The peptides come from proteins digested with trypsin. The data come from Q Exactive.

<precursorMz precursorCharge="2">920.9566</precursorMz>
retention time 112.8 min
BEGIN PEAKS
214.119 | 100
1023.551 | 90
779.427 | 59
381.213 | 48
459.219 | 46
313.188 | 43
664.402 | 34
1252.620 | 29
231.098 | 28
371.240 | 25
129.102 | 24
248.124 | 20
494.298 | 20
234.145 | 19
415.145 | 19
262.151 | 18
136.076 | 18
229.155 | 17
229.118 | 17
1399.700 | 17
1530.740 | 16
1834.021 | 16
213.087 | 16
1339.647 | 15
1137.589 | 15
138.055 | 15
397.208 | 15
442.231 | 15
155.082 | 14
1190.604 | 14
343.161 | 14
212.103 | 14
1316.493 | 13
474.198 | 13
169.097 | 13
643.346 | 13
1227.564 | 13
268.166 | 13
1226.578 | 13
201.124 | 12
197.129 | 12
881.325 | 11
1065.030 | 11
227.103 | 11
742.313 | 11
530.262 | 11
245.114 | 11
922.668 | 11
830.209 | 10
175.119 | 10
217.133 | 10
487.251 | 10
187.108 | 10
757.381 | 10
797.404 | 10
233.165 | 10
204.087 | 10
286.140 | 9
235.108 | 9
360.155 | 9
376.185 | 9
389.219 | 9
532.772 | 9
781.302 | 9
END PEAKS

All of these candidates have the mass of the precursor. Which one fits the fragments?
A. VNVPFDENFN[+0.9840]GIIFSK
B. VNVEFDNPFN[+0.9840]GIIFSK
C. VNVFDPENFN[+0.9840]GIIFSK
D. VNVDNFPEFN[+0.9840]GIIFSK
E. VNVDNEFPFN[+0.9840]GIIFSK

It's B: VNVEFDNPFN[+0.9840]GIIFSK. b and y ions matched to peaks: 7 for A, 12 for B, 7 for C, 7 for D and 8 for E.

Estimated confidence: 99%
Marked peaks: 129.102 y1-H2O, 201.124 int(VE-CO), 212.103 int(NP), 214.119 b2, 229.118 int(VE), 234.145 y2, 235.108 int(FS), 286.140 int(N[+0.9840]GI), 313.188 b3, 343.161 int(NVE), 360.155 int(PFN[+0.9840]), 376.185 int(VEF), 381.213 y3, 442.231 b4, 474.198 int(FDNP), 494.298 y4, 530.262 int(PFN[+0.9840]GI), 643.346 int(PFN[+0.9840]GII), 664.402 y6, 779.427 y7, 1023.551 y9, 1137.589 y10, 1252.620 y11, 1399.700 y12